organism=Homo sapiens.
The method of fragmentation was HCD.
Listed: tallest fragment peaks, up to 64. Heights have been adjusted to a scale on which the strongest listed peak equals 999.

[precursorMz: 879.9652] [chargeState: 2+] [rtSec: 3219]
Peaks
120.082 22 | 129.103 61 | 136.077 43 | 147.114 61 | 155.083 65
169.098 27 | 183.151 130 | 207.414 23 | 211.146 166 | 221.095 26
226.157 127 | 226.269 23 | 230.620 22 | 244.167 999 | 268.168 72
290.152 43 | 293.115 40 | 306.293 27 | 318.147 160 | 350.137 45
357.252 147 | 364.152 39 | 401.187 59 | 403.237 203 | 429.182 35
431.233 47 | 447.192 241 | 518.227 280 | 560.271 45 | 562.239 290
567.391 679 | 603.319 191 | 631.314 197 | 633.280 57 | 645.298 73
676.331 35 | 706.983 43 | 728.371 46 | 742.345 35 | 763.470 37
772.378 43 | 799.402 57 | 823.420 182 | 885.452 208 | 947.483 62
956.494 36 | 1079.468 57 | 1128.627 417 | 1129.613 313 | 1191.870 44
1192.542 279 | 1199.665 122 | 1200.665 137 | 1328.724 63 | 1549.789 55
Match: LPGYEAPAFMDPLLPK (confident)
PTMs: none | Calculated monoisotopic mass: 1757.9062 Da | Precursor error: +5.5 ppm | Intensity explained: 80% | Protein's organism: Homo sapiens | Precursor neutral mass: 1757.916 Da | Order not shown by the fragments: F9-D11, P12-L13
Peaks accounted for: y1 (147.11), y2 (244.17), y3 (357.25), y5 (567.39), y10 (1128.63), y11 (1199.67), y15^2 (823.42), b2 (211.15), b3 (268.17), b4 (431.23), b5 (560.27), b6 (631.31), b7 (728.37), b8 (799.40), b11 (1192.54), y1-H2O (129.10), y2-H2O (226.16), a2 (183.15), a4 (403.24), a6 (603.32), int(PG) (155.08), int(AP) (169.10), int(GY) (221.10), int(YE) (293.12), int(PGY) (318.15), int(GYE) (350.14), int(YEA) (364.15), int(PGYE) (447.19), int(PGYEA) (518.23), int(PAFMD) (562.24), F immonium (120.08), Y immonium (136.08), y11 iso1 (1200.67)